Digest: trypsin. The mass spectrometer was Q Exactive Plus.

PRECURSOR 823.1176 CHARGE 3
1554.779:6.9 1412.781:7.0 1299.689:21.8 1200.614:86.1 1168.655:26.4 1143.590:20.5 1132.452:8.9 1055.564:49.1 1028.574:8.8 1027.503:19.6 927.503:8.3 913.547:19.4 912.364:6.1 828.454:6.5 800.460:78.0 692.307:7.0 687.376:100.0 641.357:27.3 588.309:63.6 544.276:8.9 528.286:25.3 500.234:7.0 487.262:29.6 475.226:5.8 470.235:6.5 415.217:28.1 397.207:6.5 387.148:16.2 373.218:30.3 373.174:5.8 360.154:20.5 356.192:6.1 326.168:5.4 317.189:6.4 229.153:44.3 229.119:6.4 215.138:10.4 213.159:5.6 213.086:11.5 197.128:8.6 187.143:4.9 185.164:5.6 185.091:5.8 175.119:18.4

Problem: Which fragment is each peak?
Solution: y1 175.119, internal IV-CO 185.164, a2 187.143, b2-H2O 197.128, internal IV 213.159, b2 215.138, internal DL 229.119, b3-H2O 326.168, y3-NH3 356.192, y3 373.218, internal VGDD 387.148, b4-H2O 397.207, b4 415.217, y4-NH3 470.235, y4 487.262, b10 2+ 528.286, y5 588.309, y6 687.376, y7 800.460, b8 828.454, y8 913.547, b9 927.503, y9 1028.574, b10 1055.564, y10 1143.590, b11 1168.655, y11 1200.614, y12 1299.689, y13 1412.781, b15 1554.779

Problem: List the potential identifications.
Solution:
  LTEAIGKDVQIVGDDLLVTNPTR (prob. 99%)

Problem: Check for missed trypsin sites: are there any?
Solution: The count is 1, after K7.

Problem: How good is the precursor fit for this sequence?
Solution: Calc. m/z 823.1183, error -0.8 ppm.

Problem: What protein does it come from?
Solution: Enolase (ENO, A0A509AQ68), residues 318 to 340.